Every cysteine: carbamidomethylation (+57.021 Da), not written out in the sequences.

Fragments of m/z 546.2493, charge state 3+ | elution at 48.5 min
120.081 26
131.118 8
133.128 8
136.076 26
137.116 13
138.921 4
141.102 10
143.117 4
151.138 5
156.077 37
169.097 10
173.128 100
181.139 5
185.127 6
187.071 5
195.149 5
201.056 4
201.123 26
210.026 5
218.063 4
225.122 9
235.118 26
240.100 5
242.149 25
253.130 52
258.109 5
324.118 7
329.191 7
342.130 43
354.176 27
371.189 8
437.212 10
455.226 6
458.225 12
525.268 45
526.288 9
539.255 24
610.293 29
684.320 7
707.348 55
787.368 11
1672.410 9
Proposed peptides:
  LQESPEDMPAGQTPH (prob. 99%)
PTMs: none
Formula: C68H105N19O26S
Precursor mass error: +3.8 ppm
Matched intensity: 49%
Backbone bonds with an ion: 10 of 14
Source protein: DNA replication licensing factor MCM4 (MCM4, P33991)
Residues: 354-368
Taxon: Homo sapiens
Order taken from the database: L1-Q2, P5-E6, D7-M8, G11-Q12
Peak annotations:
156.077,y1
253.130,y2
354.176,y3
539.255,y5
610.293,y6
707.348,y7
242.149,b2
371.189,b3
458.225,b4
684.320,b6
235.118,y2-H2O
225.122,b2-NH3
324.118,PED-H2O internal
342.130,PED internal
455.226,PAGQT internal

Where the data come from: Source organism: Homo sapiens. Conditions of this sample: material: cultured cells; fraction: HILIC fraction 12. Fragmentation technique: HCD.